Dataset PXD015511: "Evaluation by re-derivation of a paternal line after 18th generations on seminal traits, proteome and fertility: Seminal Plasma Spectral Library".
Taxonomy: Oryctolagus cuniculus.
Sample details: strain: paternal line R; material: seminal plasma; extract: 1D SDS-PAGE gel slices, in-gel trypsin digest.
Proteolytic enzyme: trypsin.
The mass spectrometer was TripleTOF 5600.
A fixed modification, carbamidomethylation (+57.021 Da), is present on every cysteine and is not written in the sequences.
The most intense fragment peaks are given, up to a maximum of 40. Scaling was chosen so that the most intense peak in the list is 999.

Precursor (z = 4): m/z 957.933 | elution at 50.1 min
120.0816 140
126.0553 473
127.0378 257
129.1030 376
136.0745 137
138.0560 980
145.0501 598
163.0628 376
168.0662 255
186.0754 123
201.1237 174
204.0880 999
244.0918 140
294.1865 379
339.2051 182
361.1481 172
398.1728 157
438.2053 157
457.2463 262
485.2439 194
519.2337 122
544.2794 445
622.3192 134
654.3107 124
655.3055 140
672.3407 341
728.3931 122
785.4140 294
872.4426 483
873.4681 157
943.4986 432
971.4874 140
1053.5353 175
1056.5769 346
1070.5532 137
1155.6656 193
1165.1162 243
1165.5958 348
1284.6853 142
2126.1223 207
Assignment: LKN[Glycan:HexNAc2Hex8]ETAANEVLASIQSYFK
Confidence: 90%
PTMs: an N-glycan of composition HexNAc2Hex8 on N3 | Molecular formula: C159H258N26O81 | Monoisotopic mass: 3827.6869 Da | Share of listed intensity explained: 71% | Backbone bonds with an ion: 11 of 18 | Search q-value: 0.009 | Source protein: Ectonucleoside triphosphate diphosphohydrolase 3 (ENTPD3, G1SZ11) | Location: 147-165 | Species: Oryctolagus cuniculus
Peak assignments:
120.0816 140 imm(F)
126.0553 473 unknown
127.0378 257 unknown
129.1030 376 y1-H2O
136.0745 137 imm(Y)
138.0560 980 HexNAc fragment oxonium
145.0501 598 unknown
163.0628 376 unknown
168.0662 255 HexNAc-2H2O oxonium
186.0754 123 HexNAc-H2O oxonium
201.1237 174 internal-SI
204.0880 999 HexNAc oxonium
244.0918 140 internal-NE
294.1865 379 y2
339.2051 182 b3-NH3
361.1481 172 unknown
398.1728 157 internal-SYF
438.2053 157 unknown
457.2463 262 y3
485.2439 194 unknown
519.2337 122 unknown
544.2794 445 y4
622.3192 134 unknown
654.3107 124 unknown
655.3055 140 y5-NH3
672.3407 341 y5
728.3931 122 b7
785.4140 294 y6
872.4426 483 y7
873.4681 157 unknown
943.4986 432 y8
971.4874 140 b9
1053.5353 175 b10-NH3
1056.5769 346 y9
1070.5532 137 b10
1155.6656 193 unknown
1165.1162 243 Y1^2
1165.5958 348 unknown
1284.6853 142 y11
2126.1223 207 Y0